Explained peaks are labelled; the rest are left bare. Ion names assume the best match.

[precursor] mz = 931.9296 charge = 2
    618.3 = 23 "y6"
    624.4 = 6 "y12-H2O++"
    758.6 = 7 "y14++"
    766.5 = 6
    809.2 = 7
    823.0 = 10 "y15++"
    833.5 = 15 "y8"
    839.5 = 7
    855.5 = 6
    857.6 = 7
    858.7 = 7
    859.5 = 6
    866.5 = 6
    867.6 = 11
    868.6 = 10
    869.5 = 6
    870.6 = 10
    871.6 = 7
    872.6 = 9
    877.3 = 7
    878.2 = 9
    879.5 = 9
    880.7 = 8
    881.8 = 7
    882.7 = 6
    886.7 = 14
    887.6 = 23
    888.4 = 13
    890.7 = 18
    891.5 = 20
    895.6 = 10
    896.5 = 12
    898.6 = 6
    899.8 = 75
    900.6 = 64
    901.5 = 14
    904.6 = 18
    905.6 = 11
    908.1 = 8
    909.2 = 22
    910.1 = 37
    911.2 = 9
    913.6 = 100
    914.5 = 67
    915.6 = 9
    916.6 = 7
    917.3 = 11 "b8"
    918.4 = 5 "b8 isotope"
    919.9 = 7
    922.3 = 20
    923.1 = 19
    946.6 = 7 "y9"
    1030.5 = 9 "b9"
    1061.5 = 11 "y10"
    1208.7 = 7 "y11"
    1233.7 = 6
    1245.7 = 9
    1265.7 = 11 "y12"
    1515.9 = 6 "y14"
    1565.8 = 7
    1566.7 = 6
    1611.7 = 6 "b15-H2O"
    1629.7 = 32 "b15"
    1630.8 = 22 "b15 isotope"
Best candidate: M(+15.99)AESYGFDISKPATN(+0.98)SK
P(correct): 98%
Runners-up: -
PTMs: oxidation on M1 and deamidation on N15 | Monoisotopic mass: 1861.8404 Da | Mass error: +2.3 ppm | Backbone bonds with an ion: 9 of 16 | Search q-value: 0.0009 | Protein's organism: Clostridioides difficile | Observed mass: 1861.845 Da

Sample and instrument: This one is from Clostridioides difficile 630. The study establishes 15N metabolic labeling for relative protein quantification in Clostridioides difficile 630Δerm. Cytosolic proteomes of cells grown in complex medium (BHI) and two minimal media (CDMM, CDCM), harvested in late exponential and early stationary phase in biological triplicates, were spiked with a 15N-labelled heavy standard and compared with label-free quantification (NSAF, LFQ). Conditions of this sample: strain: 630Δerm; material: cells; extract: cytosolic protein fraction; medium: brain heart infusion (BHI) complex medium; time: early stationary phase; internal standard: 15N-labelled cells grown on 15N-CDCM. enzyme=trypsin. The mass spectrometer used was LTQ Orbitrap Velos, with CID as the fragmentation method. Fragment m/z values are accurate only to about 0.5.